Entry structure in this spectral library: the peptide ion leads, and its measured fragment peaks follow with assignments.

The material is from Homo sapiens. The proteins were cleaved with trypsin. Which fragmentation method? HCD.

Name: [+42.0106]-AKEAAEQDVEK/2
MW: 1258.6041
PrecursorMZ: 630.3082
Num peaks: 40
102.06 35 E immonium
129.10 999 y1-H2O
130.09 74 y1-NH3
136.08 25
147.11 117 y1
175.12 42
195.11 39
201.09 28
213.12 20
229.12 18
234.14 86
240.13 69
242.15 29 b2
258.14 74 y2-H2O
276.16 42 y2
311.17 19
315.13 22
323.67 62
342.13 19
353.18 82 b3-H2O
371.19 74 b3
375.22 51 y3
381.18 44
386.17 19
442.23 24 b4
490.25 28 y4
573.79 45 y10^2
598.79 53
618.31 29 y5
621.30 30 parent-H2O^2
652.29 21
747.35 37 y6
818.39 80 y7
885.39 19 b8
886.41 69
889.43 162 y8
950.41 56
963.43 20
1000.46 32 y9-H2O
1018.47 126 y9
Chance of being right: 0.99

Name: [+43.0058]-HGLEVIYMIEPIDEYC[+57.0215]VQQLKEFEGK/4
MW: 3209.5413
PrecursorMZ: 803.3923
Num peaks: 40
129.10 172 y1-H2O
136.08 879 Y immonium
183.15 458
204.13 257 y2
215.14 130
217.14 168
295.11 125 internal-YM
326.17 265 internal-PID
351.18 128 b3
428.22 172 b7^2
455.22 224 internal-EPID
463.19 249
480.22 427 b4
480.25 162 y4
562.26 217
566.25 131
579.29 831 b5
609.29 226 y5
649.37 122
664.38 107 a6
675.35 258
692.37 999 b6
737.38 225 y6
812.44 126
827.44 125 a7
829.91 111
838.42 159
850.47 133 y7
855.44 681 b7
886.91 224 y14^2
943.46 147 y15^2
978.53 160 y8
983.47 116 y16-NH3^2
986.48 247 b8
991.98 422 y16^2
1048.00 130 y17-NH3^2
1106.59 224 y9
1205.66 125 y10
1365.69 156 y11
1366.68 113
Chance of being right: 0.99

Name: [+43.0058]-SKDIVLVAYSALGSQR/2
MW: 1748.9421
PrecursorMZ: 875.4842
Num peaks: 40
120.08 113
129.10 392
130.09 57
136.08 103 Y immonium
175.12 194 y1
204.04 105
215.14 69
216.13 110
226.12 84
259.14 57 b2
288.20 78
313.15 74
317.13 105
328.19 76 internal-DIV
331.16 168
356.16 121 b3-H2O
357.14 63 b3-NH3
374.17 454 b3
444.24 102
447.23 57 y4
456.28 60 internal-KDIV
459.26 65 a4
469.24 61 b4-H2O
473.23 95
487.25 157 b4
543.32 81
586.32 68 b5
631.35 70 y6
656.40 56
718.38 185 y7
761.34 77
846.43 247
881.45 402 y8
952.48 992 y9
1024.04 64
1051.55 848 y10
1164.64 999 y11
1263.71 698 y12
1376.79 199 y13
1491.82 228 y14
Chance of being right: 0.99